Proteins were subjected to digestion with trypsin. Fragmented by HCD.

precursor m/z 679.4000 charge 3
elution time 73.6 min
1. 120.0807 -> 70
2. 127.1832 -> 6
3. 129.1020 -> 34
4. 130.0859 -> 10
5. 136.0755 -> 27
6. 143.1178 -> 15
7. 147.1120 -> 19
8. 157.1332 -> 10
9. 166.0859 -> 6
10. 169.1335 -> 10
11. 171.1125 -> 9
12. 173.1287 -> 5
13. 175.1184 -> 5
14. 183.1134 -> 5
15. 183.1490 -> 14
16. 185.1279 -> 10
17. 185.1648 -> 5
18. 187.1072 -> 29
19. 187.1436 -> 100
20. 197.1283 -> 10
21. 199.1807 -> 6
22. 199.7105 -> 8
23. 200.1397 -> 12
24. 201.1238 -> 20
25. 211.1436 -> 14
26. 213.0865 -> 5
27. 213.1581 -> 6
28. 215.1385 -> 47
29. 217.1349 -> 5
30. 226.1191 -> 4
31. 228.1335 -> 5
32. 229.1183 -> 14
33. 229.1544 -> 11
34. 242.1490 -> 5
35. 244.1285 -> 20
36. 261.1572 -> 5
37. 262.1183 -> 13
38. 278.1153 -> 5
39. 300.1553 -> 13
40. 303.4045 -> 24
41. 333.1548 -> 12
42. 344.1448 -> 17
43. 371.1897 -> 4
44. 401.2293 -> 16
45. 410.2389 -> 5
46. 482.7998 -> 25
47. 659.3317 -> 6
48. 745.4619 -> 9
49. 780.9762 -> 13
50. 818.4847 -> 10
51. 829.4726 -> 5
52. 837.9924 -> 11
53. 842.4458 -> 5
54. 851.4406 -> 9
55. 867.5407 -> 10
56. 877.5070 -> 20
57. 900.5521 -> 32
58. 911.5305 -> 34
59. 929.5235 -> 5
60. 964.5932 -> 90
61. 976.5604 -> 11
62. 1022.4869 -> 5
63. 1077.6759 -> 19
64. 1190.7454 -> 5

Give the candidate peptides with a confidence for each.
1. TLFNALDAILPPERPIKK (secure, 99%)

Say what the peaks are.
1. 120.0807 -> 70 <immonium F>
2. 127.1832 -> 6 <n/a>
3. 129.1020 -> 34 <y1-H2O>
4. 130.0859 -> 10 <y1-NH3>
5. 136.0755 -> 27 <n/a>
6. 143.1178 -> 15 <n/a>
7. 147.1120 -> 19 <y1>
8. 157.1332 -> 10 <internal AL-CO>
9. 166.0859 -> 6 <n/a>
10. 169.1335 -> 10 <n/a>
11. 171.1125 -> 9 <n/a>
12. 173.1287 -> 5 <n/a>
13. 175.1184 -> 5 <n/a>
14. 183.1134 -> 5 <n/a>
15. 183.1490 -> 14 <internal LP-CO>
16. 185.1279 -> 10 <internal AL>
17. 185.1648 -> 5 <n/a>
18. 187.1072 -> 29 <n/a>
19. 187.1436 -> 100 <a2>
20. 197.1283 -> 10 <b2-H2O>
21. 199.1807 -> 6 <n/a>
22. 199.7105 -> 8 <n/a>
23. 200.1397 -> 12 <n/a>
24. 201.1238 -> 20 <internal LD-CO>
25. 211.1436 -> 14 <internal LP>
26. 213.0865 -> 5 <n/a>
27. 213.1581 -> 6 <n/a>
28. 215.1385 -> 47 <b2>
29. 217.1349 -> 5 <n/a>
30. 226.1191 -> 4 <n/a>
31. 228.1335 -> 5 <n/a>
32. 229.1183 -> 14 <internal LD>
33. 229.1544 -> 11 <n/a>
34. 242.1490 -> 5 <n/a>
35. 244.1285 -> 20 <n/a>
36. 261.1572 -> 5 <internal LF>
37. 262.1183 -> 13 <internal FN>
38. 278.1153 -> 5 <n/a>
39. 300.1553 -> 13 <internal ALD>
40. 303.4045 -> 24 <n/a>
41. 333.1548 -> 12 <internal FNA>
42. 344.1448 -> 17 <n/a>
43. 371.1897 -> 4 <internal ALDA>
44. 401.2293 -> 16 <n/a>
45. 410.2389 -> 5 <n/a>
46. 482.7998 -> 25 <y8++>
47. 659.3317 -> 6 <n/a>
48. 745.4619 -> 9 <y13++>
49. 780.9762 -> 13 <y14++>
50. 818.4847 -> 10 <n/a>
51. 829.4726 -> 5 <n/a>
52. 837.9924 -> 11 <y15++>
53. 842.4458 -> 5 <n/a>
54. 851.4406 -> 9 <n/a>
55. 867.5407 -> 10 <y7>
56. 877.5070 -> 20 <n/a>
57. 900.5521 -> 32 <n/a>
58. 911.5305 -> 34 <y16++>
59. 929.5235 -> 5 <n/a>
60. 964.5932 -> 90 <y8>
61. 976.5604 -> 11 <n/a>
62. 1022.4869 -> 5 <n/a>
63. 1077.6759 -> 19 <y9>
64. 1190.7454 -> 5 <n/a>

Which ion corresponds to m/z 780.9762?
m/z: 780.9762 | Ion: y14++ | Description: the last 14 residues (ALDAILPPERPIKK), charge 2+

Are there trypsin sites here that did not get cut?
Cleavage was missed after K17, for a total of 1.